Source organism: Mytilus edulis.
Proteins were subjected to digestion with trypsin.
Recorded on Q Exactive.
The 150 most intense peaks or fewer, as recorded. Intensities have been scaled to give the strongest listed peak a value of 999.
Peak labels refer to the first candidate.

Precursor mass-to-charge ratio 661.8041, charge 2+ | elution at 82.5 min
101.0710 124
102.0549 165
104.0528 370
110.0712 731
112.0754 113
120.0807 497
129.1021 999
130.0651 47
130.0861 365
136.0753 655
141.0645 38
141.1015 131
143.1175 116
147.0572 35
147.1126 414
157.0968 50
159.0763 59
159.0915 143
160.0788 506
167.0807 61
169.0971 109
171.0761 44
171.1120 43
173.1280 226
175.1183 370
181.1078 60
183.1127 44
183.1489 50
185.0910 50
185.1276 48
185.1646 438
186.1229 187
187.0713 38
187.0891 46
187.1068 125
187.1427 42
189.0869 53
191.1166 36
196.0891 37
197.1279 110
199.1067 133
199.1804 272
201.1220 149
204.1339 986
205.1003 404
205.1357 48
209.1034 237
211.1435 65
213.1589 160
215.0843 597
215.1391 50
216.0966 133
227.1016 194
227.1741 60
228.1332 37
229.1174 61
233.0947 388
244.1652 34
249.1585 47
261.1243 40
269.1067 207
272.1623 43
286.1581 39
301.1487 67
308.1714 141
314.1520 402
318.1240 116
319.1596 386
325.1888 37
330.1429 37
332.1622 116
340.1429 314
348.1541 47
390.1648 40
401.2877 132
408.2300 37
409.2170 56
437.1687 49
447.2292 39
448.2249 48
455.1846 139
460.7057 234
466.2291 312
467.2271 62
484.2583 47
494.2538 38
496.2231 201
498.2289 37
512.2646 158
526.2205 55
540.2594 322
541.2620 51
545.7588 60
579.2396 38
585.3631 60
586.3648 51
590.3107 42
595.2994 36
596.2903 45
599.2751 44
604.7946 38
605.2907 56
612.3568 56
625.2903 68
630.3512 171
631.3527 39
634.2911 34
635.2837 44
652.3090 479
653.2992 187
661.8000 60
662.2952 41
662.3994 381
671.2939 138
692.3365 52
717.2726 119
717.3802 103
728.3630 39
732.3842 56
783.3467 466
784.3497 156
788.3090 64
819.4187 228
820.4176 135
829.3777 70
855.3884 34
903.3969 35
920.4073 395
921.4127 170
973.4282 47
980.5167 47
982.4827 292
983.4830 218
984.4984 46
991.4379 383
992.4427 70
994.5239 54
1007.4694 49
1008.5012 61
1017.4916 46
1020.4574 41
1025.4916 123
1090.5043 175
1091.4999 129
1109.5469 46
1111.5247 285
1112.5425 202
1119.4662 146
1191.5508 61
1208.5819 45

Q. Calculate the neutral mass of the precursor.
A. It is 1321.594 Da, since (m/z − 1.00728) × 2 gives that value.

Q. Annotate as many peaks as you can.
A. y1 (147.1126), y2 (204.1339), y3 (319.1596), y4 (466.2291), y5 (652.3090), y6 (783.3467), y7 (920.4073), y7^2+ (460.7057), y8 (991.4379), y8^2+ (496.2231), y9 (1090.5043), y9^2+ (545.7588), y10 (1191.5508), y10^2+ (596.2903), b2 (233.0947), b3 (332.1622), b5 (540.2594), b6 (671.2939), b9 (1119.4662), y1-H2O (129.1021), y1-NH3 (130.0861), y2-H2O (186.1229), y2-NH3 (187.1068), y3-H2O (301.1487), y4-H2O (448.2249), y5-H2O (634.2911), y5-NH3 (635.2837), y8-H2O (973.4282), b2-H2O (215.0843), b3-H2O (314.1520), a2 (205.1003), a5 (512.2646), precursor-NH3^2+ (653.2992), precursor^2+ (661.8000), internal VA-CO (143.1175), internal VA (171.1120), internal TV-CO (173.1280), internal AH-CO (181.1078), internal TV-H2O (183.1127), internal TV (201.1220), internal AH (209.1034), internal HM (269.1067), internal VAH (308.1714), internal MW (318.1240), internal AHM (340.1429), internal TVAH (409.2170), internal HMW (455.1846), internal AHMW (526.2205), immonium M (104.0528), immonium H (110.0712), immonium F (120.0807), immonium W (159.0915), y2 M+1 (205.1357), b5 M+1 (541.2620), y6 M+1 (784.3497), y7 M+1 (921.4127), y8 M+1 (992.4427), y9 M+1 (1091.4999)

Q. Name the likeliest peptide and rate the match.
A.
1. MTVAHMWFDGK | 99%

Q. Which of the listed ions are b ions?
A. b2, b3, b5, b6 and b9.